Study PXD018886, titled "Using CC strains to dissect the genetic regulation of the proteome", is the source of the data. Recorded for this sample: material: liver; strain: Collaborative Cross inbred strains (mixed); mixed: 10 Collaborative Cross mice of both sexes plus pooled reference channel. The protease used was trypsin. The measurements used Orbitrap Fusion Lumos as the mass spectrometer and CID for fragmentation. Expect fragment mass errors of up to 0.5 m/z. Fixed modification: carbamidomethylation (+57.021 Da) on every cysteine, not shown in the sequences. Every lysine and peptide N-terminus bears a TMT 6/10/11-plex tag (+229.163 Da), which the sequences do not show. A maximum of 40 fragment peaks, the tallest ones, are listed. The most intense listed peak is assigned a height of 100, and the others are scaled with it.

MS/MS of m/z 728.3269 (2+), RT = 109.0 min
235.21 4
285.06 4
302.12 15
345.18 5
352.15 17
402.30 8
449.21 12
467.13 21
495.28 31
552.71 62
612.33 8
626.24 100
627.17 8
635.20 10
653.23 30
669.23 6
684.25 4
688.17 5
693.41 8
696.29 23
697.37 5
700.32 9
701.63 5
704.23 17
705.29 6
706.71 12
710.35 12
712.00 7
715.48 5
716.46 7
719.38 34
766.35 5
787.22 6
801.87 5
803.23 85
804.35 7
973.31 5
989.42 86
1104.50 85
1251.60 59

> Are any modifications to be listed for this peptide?
Yes, it bears oxidation on M4.

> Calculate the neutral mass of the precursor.
Applying (m/z − 1.00728) × 2 yields 1454.639 Da.

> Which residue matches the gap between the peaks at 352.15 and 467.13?
The spacing of 114.98 matches aspartate (D), whose residue mass is 115.03.

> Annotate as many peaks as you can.
y2+ +FW at 352.15, y3+ +D at 467.13, y4+ +W at 653.23, b1+ +D at 345.18, b4+ +PDM(ox) at 704.23, b5+ +V at 803.23, b6+ +W at 989.42, b7+ +D at 1104.50, b8+ +F at 1251.60, y3-H2O+ at 449.21, y4-H2O+ at 635.20, parent-H2O++ at 719.38, b4+ M+1 at 705.29, b5+ M+1 at 804.35

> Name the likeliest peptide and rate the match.
  DPDM(ox)VWDFW, probability 0.98

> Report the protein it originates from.
Catalase (Cat, P24270), residues 178 to 186; it is shared, with other genes numbering 1.

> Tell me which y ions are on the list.
y2, y3 and y4.

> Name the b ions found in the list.
b1, b4, b5, b6, b7 and b8.

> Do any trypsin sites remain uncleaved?
No missed cleavages.